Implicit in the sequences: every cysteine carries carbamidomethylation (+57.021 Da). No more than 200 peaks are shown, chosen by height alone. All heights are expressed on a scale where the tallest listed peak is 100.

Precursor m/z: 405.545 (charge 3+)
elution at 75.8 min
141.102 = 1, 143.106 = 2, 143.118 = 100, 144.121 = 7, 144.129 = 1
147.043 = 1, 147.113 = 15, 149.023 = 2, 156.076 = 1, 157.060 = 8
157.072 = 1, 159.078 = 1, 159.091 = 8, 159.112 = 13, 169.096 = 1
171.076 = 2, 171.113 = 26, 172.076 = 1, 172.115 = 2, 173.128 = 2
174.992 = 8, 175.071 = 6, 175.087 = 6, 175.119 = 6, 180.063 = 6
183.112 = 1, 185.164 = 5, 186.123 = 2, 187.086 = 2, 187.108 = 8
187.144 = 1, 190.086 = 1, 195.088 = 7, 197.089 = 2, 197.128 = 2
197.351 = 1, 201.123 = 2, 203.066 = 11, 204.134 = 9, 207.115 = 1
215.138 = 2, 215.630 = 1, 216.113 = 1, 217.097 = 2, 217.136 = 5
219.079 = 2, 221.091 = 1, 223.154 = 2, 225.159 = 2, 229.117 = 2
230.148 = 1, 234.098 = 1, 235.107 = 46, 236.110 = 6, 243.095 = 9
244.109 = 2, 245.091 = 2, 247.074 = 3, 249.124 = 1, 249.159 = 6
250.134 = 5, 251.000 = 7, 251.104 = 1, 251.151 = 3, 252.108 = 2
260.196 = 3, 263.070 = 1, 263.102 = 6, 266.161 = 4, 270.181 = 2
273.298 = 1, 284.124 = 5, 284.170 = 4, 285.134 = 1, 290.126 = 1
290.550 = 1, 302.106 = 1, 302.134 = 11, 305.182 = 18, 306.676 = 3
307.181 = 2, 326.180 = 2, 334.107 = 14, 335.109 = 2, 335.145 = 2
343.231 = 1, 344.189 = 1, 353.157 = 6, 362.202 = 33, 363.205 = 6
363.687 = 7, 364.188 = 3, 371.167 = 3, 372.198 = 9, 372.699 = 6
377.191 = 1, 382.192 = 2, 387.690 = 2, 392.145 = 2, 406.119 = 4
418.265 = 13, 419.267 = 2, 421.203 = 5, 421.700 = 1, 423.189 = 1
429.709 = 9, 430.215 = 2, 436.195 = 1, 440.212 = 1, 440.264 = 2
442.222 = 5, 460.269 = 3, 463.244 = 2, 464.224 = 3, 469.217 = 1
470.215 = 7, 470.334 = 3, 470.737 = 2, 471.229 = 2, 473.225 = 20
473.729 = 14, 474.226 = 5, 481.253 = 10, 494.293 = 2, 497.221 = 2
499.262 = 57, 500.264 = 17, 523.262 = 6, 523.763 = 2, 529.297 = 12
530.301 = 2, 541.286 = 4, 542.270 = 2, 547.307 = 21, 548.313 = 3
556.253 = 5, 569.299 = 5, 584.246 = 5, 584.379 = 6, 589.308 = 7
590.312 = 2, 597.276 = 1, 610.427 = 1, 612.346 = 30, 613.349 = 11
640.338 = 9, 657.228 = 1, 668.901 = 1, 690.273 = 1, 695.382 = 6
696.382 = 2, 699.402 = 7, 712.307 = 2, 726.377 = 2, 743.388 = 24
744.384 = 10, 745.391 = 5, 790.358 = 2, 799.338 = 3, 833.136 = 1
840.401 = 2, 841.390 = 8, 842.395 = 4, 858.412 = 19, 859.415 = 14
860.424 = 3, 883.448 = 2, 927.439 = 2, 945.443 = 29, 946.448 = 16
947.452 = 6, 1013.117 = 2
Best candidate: GLVSDMIHGGTK
How sure: 95%
Competing matches: n/a
Modified residues: none | Chemical formula: C51H87N15O17S | Cleavages seen: 9 of 11 | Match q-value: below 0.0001 | Taxon: Bdellovibrio bacteriovorus | Precursor neutral mass: 1213.613 Da | Order not shown by the fragments: G1-L2, G10-T11
Annotation: 143.118: a2, 499.262: y5, 362.202: y4, 612.346: y6, 945.443: y9, 171.113: b2, 743.388: y7, 473.225: y9²⁺, 858.412: y8, 305.182: y3, 500.264: y5 iso1, 946.448: y9 iso1, 147.113: y1, 334.107: int(SDM), 859.415: y8 iso1, 473.729: y9²⁺ iso1, 159.112: int(VS-CO), 203.066: int(SD), 613.349: y6 iso1, 302.134: int(VSD), 481.253: y5-H2O, 429.709: y8²⁺, 372.198: y7²⁺, 841.390: y8-NH3, 187.108: int(VS), 195.088: int(HG), 363.687: y7-NH3²⁺, 144.121: a2 iso1, 372.699: y7²⁺ iso1, 175.071: int(SD-CO), 353.157: int(HGGT), 363.205: y4 iso1, 947.452: y9 iso2, 250.134: y5²⁺, 284.124: int(VSD-H2O), 842.395: y8-NH3 iso1, 306.676: y6²⁺, 860.424: y8 iso2, 247.074: int(DM), 251.151: int(IH), 464.224: y9-H2O²⁺, 364.188: y7-NH3²⁺ iso1, 252.108: int(HGG), 172.115: b2 iso1, 219.079: int(DM-CO), 840.401: y8-H2O, 382.192: int(MIH), 307.181: y6²⁺ iso1, 270.181: b3, 927.439: y9-H2O, 335.109: int(SDM) iso1, 430.215: y8²⁺ iso1, 223.154: int(IH-CO), 344.189: y4-H2O, 230.148: y2-H2O, 169.096: int(VS-H2O)

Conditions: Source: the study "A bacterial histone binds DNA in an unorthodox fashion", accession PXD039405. Sample conditions: organism: Bdellovibrio bacteriovorus; material: cells; extract: whole cell extract; method: Q Exactive, HCD, 120 min gradient. Enzyme used for proteolysis: trypsin. Fragmented using HCD.